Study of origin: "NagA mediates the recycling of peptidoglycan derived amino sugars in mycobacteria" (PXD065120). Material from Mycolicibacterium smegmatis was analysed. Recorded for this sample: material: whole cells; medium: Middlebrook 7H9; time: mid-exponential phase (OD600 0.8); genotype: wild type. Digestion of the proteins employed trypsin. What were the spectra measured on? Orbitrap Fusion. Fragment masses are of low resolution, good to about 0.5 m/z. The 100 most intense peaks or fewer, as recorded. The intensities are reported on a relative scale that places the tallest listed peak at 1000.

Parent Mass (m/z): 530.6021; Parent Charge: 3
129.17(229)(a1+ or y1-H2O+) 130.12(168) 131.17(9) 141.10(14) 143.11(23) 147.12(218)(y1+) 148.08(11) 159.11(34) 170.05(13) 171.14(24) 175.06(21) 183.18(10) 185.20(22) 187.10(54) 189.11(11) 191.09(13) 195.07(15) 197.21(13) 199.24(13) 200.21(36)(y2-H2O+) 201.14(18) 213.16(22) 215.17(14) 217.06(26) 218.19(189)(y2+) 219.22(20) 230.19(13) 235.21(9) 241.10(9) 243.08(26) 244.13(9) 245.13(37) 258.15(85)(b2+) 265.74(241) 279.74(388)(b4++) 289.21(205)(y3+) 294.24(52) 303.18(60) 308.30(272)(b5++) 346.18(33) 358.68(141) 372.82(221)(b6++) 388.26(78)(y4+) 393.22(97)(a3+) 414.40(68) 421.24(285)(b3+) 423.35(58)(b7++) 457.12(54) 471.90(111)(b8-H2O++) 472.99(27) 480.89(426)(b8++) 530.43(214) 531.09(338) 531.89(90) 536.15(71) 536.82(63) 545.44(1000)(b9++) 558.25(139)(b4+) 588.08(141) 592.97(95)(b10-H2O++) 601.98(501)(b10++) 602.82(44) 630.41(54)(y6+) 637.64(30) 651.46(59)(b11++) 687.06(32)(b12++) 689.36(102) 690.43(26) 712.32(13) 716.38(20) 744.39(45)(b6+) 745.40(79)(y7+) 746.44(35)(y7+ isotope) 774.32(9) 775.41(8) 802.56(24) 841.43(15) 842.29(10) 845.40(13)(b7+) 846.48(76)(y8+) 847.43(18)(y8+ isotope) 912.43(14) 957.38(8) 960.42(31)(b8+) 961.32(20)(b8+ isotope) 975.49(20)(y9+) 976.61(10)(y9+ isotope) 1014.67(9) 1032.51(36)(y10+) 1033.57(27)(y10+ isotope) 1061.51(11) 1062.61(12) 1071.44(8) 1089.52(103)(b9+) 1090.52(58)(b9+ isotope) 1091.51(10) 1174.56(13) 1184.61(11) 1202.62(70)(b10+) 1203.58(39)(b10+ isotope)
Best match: RTYHGETDELVAAK [high]
Theoretical neutral mass: 1588.7845 Da
Backbone bonds with an ion: 12 of 13
Taxon: Mycolicibacterium smegmatis
Observed mass: 1588.784 Da